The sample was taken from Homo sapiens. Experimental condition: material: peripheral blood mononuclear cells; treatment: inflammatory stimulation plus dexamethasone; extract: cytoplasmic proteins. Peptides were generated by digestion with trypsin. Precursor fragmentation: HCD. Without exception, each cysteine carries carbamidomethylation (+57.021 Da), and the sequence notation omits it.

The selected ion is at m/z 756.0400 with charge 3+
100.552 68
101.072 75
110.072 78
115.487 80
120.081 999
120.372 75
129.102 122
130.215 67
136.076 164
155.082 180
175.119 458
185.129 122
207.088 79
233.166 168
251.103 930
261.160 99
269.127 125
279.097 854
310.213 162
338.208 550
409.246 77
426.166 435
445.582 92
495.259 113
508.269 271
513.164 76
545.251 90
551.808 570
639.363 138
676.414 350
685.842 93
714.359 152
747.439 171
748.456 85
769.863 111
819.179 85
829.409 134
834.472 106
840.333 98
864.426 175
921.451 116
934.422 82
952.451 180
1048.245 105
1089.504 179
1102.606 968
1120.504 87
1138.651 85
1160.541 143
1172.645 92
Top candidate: DYFIATQGPLAHTVEDFWR, 90%
Theoretical neutral mass: 2265.0855 Da; Intensity explained: 56%; Source protein: Receptor-type tyrosine-protein phosphatase epsilon (PTPRE, P23469); Observed mass: 2265.098 Da
Fragment annotation:
101.07 imm. Q
110.07 imm. H
120.08 imm. F
136.08 imm. Y
155.08 internal-GP
175.12 y1
185.13 internal-IA
233.17 internal-FI-CO
251.10 a2
261.16 internal-FI
279.10 b2
426.17 b3
495.26 internal-YFIA
508.27 y3
545.25 y8++
685.84 y11++
714.36 y12++
769.86 y13-NH3++
864.43 y15++
952.45 y7
1089.50 y8
1160.54 y9